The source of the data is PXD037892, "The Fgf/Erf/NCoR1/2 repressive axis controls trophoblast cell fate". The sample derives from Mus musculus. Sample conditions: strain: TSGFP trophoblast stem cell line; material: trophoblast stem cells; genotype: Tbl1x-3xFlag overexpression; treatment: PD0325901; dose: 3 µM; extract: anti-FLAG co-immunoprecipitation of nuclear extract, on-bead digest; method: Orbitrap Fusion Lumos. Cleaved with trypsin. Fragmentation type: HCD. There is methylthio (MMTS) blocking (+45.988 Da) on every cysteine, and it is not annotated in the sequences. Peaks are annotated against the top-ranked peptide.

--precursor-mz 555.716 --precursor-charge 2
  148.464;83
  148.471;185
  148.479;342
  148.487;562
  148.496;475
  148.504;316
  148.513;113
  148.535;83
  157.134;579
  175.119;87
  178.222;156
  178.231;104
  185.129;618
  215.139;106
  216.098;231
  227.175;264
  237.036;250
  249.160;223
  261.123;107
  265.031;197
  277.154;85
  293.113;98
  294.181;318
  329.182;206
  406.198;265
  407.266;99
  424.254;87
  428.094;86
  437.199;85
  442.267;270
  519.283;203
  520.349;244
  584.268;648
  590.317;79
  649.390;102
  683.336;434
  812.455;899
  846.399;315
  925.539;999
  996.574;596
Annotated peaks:
- y4, 584.27
- y5, 683.34
- y6, 846.40
- a2, 237.04
- b2, 265.03
- y1, 175.12
- b3, 428.09
- y3, 437.20
Putative peptide: DCYVFLCR, 99%
Modifications: only the fixed ones
Explained intensity: 19%
Source protein: Protein flightless-1 homolog (Flii, Q9JJ28)
Neutral mass: 1109.417 Da
Residues whose order the peaks leave open: D1-C2, L6-C7